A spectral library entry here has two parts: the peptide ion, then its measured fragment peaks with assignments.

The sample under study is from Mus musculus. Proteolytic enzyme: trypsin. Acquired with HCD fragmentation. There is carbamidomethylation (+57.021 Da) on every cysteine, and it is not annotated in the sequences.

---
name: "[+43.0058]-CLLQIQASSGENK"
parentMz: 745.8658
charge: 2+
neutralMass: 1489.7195
mz: [317.128, 204.044, 933.463, 226.118, 692.321, 820.380, 430.212, 621.284, 1061.522, 803.355, 1044.496, 176.049, 534.251, 133.043, 261.156, 242.150, 244.166, 129.103, 120.081, 802.371, 1174.606, 274.122, 1287.690, 447.220, 246.127, 110.072, 355.234, 244.129, 147.113, 345.177, 159.022, 136.076, 305.683, 227.175, 175.119, 387.206, 558.272, 1043.516, 130.087, 204.033]
h: [100, 76, 39, 28, 28, 26, 26, 22, 21, 19, 19, 17, 17, 15, 15, 15, 13, 12, 11, 11, 11, 10, 9, 9, 9, 8, 8, 8, 6, 6, 6, 6, 6, 6, 6, 5, 3, 3, 3, 3]
label: ["b2+", "b1+", "y9+", null, "y7+", "y8+", "b3+", "y6+", "y10+", "y8-NH3+", null, "a1+", "y5+", "Imm-C(cam)", "y2+", "internal LQ", null, "y1-H2O+", null, "y8-H2O+", "y11+", null, "y12+", "y4+", null, null, "internal LLQ", "y2-NH3+", "y1+", null, null, null, null, "internal LL", null, null, "b4+", "y10-H2O+", "y1-NH3+", null]
Estimated confidence: 90%

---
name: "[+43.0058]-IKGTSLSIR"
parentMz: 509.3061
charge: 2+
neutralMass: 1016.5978
mz: [733.421, 129.103, 431.262, 861.516, 676.400, 575.352, 175.119, 445.239, 637.295, 242.186, 715.410, 487.804, 422.750, 750.378, 183.150, 787.431, 203.121, 422.256, 847.430, 268.166, 375.236, 424.220, 500.793, 658.389, 158.100, 214.119, 143.118, 358.209, 120.081, 478.800, 157.098, 225.160, 322.187, 413.743, 158.092, 226.430]
h: [100, 88, 27, 13, 12, 9, 9, 9, 9, 7, 6, 6, 6, 6, 6, 5, 4, 4, 4, 4, 3, 3, 3, 3, 2, 2, 2, 2, 2, 2, 2, 2, 1, 1, 1, 1]
label: ["y7+", "a1+", "y8++", "y8+", "y6+", "y5+", "y1+", null, null, null, "y7-H2O+", null, "y8-NH3++", null, null, null, null, null, null, "b2-NH3+", "y3+", null, "precursor-NH3++", "y6-H2O+", null, null, null, "y3-NH3+", null, null, "b1+", null, null, null, "y1-NH3+", null]
Estimated confidence: 85%

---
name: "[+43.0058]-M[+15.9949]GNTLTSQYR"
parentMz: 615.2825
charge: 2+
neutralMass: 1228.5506
mz: [654.321, 1039.517, 917.435, 846.401, 767.405, 660.322, 553.273, 191.049, 175.119, 868.453, 101.071, 428.124, 300.065, 345.086, 313.187, 157.134, 1045.494, 338.183, 513.253, 446.133, 514.248, 201.123, 466.241, 200.103, 185.129, 1022.496, 514.198, 445.150, 818.438, 514.741, 163.054, 399.210, 159.092, 174.022, 1021.507, 173.129, 850.443, 463.161, 1028.471, 321.156]
h: [100, 54, 53, 49, 43, 40, 39, 36, 31, 31, 25, 21, 20, 19, 19, 15, 15, 14, 13, 12, 12, 12, 12, 11, 11, 10, 10, 9, 9, 9, 8, 8, 8, 8, 8, 8, 8, 7, 7, 7]
label: ["y5+", "y9+", null, null, "y6+", null, "y4+", "b1+", "y1+", "y7+", "Imm-Q", null, null, "b3-NH3+", null, null, null, "y2+", null, "b4-NH3+", null, null, "y3+", null, null, "y9-NH3+", null, "b4-H2O+", null, null, "a1+", null, null, null, "y9-H2O+", null, "y7-H2O+", "b4+", null, "y2-NH3+"]
Estimated confidence: 90%

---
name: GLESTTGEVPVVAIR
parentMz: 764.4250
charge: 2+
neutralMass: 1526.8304
mz: [654.430, 1040.611, 939.562, 753.497, 171.113, 143.118, 1228.689, 1141.661, 882.540, 175.119, 1138.660, 786.436, 129.103]
h: [100, 84, 71, 52, 46, 40, 31, 29, 27, 11, 10, 8, 7]
label: ["y6+", "y10+", "y9+", "y7+", "b2+", "a2+", "y12+", "y11+", "y8+", "y1+", null, null, null]
Estimated confidence: 99%